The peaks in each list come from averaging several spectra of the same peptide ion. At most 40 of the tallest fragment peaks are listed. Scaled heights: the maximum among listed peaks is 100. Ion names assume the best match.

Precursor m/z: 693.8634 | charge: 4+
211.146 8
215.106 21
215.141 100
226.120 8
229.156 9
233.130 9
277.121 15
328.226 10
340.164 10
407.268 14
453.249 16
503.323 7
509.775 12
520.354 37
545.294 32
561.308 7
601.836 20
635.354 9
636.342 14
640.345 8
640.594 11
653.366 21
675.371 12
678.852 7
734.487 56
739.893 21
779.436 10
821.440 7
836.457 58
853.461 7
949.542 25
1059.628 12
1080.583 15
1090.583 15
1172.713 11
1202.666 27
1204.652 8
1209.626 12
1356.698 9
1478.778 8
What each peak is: y4 at 503.323, y6 +FE at 779.436, y7 +G at 836.457, y8 +L at 949.542, y9 +M at 1080.583, y10 +E at 1209.626, y11 +F at 1356.698, y11++ at 678.852, y21+++ at 853.461, y21++++ at 640.345, b2 +VD at 215.106, y21++++ isotope at 640.594
What it could be:
1) VDPYLRPLYDALFEMLGFEKVEK, probability 90%
Modified residues: none | Elemental formula: C131H198N28O36S | Explained intensity: 27% | Order taken from the database: V1-D2, P3-L12, F18-E19, K20-K23

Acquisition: The sample originates from Escherichia coli. Note that fragmentation was by HCD.